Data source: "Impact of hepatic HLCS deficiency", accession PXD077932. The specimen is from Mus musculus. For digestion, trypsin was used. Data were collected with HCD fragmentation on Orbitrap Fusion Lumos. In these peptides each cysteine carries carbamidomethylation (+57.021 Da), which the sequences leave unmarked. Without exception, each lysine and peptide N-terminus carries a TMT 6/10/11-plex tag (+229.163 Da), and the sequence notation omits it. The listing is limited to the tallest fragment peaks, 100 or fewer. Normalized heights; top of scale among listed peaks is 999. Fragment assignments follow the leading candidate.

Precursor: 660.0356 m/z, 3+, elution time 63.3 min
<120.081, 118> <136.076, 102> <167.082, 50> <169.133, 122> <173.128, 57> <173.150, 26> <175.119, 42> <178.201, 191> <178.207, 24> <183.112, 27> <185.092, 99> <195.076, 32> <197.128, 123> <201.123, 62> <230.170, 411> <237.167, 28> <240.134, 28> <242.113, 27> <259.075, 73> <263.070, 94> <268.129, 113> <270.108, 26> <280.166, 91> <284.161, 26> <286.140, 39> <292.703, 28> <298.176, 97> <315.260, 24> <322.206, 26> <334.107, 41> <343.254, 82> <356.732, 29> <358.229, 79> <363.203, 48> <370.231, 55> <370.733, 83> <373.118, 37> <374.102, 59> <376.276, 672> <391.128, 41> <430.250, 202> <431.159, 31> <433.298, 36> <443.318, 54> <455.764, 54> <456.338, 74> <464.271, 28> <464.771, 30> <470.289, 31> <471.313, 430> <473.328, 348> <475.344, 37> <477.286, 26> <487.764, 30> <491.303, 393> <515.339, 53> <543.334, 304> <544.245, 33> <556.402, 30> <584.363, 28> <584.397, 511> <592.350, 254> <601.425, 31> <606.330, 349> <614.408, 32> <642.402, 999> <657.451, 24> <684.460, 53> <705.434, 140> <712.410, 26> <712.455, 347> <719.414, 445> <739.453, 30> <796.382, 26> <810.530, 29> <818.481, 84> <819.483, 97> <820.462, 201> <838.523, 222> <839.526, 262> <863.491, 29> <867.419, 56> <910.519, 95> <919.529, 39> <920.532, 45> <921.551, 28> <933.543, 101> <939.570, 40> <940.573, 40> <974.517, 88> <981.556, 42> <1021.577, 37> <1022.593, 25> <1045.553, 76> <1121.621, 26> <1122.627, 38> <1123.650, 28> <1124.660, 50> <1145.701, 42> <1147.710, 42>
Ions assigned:
y1 +K 376.276
y2 +D 491.303
y3 +T 592.350
y4 +L 705.434
y5 +D 820.462
y6 +I 933.543
b2 +GA 358.229
b3 +L 471.313
b4 +L 584.397
b5 +Q 712.455
b7 +M(ox)D 974.517
b8 +A 1045.553
b7-CH4SO 910.519
b8-CH4SO 981.556
a3 443.318
a4 556.402
a5 684.460
internal M(ox)DA 334.107
internal QM(ox)D 391.128
whole tag 230.170
Proposed peptide: GALLQM(ox)DAIDLTDK [99%]
Chemical formula: C80[13C]8H150N18[15N]2O28S
Precursor error: -0.4 ppm
Intensity explained: 38%
Taxon: Mus musculus